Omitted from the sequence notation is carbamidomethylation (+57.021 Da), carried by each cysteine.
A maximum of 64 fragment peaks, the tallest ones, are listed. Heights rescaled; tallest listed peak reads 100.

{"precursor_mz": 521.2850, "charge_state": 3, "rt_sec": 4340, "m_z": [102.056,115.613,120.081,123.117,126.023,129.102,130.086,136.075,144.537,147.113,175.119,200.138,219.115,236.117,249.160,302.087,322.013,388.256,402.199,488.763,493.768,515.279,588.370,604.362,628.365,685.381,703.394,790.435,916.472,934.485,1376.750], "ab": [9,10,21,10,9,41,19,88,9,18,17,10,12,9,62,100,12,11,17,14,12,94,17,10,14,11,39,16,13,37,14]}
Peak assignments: 147.113 is y(1)+ +K | 388.256 is y(4)+ +AGL | 588.370 is y(6)+ +SL | 703.394 is y(7)+ +D | 790.435 is y(8)+ +S | 934.485 is y(10)+ +GS | 200.138 is b(2)+ +KA | 402.199 is b(4)+ +SD | 515.279 is b(5)+ +I | 628.365 is b(6)+ +L | 685.381 is b(7)+ +G | 129.102 is y(1)-H2O+ | 130.086 is y(1)-NH3+ | 916.472 is y(10)-H2O+
Best hit: KASDILGSSDSLAGLK
Confidence: 99%
Precursor error: -1.7 ppm; Share of listed intensity explained: 46%; Cleavages seen: 10 of 15; Protein's organism: Liquorilactobacillus hordei; Order not fixed by the main ion series: K1-A2, S3-D4, S11-L12, A13-L15

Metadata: Protease: trypsin. Instrument: Q Exactive HF (fragmentation by HCD).